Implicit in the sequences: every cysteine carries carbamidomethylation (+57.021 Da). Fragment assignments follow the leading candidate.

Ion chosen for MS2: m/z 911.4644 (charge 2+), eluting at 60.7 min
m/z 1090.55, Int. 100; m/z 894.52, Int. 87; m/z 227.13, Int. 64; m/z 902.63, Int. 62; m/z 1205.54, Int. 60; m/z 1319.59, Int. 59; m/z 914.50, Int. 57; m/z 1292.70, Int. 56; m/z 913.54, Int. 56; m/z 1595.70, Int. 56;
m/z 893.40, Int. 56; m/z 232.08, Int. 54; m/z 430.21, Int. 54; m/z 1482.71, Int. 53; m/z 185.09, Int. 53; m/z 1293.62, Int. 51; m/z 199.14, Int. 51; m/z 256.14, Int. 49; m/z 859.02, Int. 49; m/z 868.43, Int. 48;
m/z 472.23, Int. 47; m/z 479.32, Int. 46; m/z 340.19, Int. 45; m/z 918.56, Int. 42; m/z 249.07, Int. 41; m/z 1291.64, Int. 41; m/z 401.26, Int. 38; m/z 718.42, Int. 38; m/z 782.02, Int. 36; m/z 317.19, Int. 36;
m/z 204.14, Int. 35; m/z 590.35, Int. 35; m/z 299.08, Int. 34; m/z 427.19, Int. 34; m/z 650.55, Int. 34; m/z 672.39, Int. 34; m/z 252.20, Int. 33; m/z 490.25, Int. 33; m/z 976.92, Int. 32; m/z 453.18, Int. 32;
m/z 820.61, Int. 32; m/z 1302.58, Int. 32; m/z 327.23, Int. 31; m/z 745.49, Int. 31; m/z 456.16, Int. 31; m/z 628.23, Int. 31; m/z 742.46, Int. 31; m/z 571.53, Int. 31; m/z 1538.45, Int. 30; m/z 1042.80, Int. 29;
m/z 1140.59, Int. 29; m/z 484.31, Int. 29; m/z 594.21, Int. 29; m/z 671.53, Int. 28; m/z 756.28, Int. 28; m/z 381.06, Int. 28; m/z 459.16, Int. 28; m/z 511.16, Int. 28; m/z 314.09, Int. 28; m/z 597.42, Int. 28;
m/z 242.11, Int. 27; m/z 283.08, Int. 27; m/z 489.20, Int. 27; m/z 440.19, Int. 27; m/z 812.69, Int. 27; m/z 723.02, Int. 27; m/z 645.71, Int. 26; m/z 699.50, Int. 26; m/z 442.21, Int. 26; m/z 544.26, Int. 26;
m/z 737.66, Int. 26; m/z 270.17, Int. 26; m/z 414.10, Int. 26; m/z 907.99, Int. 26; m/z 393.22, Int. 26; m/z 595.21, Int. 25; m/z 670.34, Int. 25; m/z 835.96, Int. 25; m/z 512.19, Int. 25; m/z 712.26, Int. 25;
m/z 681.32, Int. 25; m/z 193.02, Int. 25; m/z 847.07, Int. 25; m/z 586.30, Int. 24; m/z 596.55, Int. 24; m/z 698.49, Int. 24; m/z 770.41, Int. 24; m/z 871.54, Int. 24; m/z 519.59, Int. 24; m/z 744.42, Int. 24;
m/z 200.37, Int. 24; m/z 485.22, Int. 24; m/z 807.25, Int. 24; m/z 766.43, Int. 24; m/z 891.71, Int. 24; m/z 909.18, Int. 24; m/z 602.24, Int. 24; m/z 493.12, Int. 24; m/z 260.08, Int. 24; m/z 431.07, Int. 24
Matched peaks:
185.09  y1
314.09  y2
427.19  y3
590.35  y4
718.42  y5
918.56  y7
1090.55  y9
1205.54  y10
1319.59  y11
1482.71  y12
1595.70  y13
227.13  b2
340.19  b3
199.14  a2
902.63  precursor-H2O^2+
Peptide call: LILYNDGDSLQYIER[Label:13C(6)15N(4)] (confidence 99%)
PTMs: a heavy SILAC label on R15; Chemical formula: C75[13C]6H126N16[15N]4O27; Explained intensity: 22%; Source protein: Serine/threonine-protein kinase PLK1 (PLK1, P53350); Residues: 442-456; Taxon: Homo sapiens; Order not shown by the fragments: G7-D8, S9-L10

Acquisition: Material from Homo sapiens was analysed. Digestion protease: trypsin. Peptides were fragmented with HCD and the spectra were recorded on Orbitrap Ascend. Fragment masses are of low resolution, good to about 0.5 m/z.